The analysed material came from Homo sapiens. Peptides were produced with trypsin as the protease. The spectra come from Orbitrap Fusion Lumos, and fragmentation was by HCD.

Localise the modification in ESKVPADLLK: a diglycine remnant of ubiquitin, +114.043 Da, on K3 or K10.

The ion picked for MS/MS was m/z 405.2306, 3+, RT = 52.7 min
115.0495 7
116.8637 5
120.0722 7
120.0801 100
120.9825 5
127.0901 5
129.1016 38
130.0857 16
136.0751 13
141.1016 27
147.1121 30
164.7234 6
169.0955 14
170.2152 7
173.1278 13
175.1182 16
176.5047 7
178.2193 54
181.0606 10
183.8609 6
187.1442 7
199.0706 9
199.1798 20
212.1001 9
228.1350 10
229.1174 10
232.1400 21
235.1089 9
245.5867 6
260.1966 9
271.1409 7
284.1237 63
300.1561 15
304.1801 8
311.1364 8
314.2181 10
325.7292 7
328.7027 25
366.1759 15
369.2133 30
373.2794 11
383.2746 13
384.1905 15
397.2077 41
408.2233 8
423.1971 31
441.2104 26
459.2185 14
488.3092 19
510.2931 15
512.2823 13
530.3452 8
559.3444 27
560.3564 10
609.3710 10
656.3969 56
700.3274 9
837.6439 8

For y1 at 147.1121, y5 at 559.3444 and y6 at 656.3969, K3 gives a match and placement on K10 gives none. The modified site is K3, giving ESK[GG]VPADLLK.

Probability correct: 0.99
Peak assignments:
* 284.1237 = int PAD
* 656.3969 = y6
* 397.2077 = int PADL
* 129.1016 = y1-H2O
* 147.1121 = y1
* 559.3444 = y5
* 441.2104 = b3-H2O
* 328.7027 = y6 2+
* 488.3092 = y4
* 130.0857 = y1-NH3
* 510.2931 = int PADLL
* 300.1561 = int ADL
* 459.2185 = b3
* 373.2794 = y3
* 199.0706 = b2-H2O
* 260.1966 = y2
* 187.1442 = y3 2+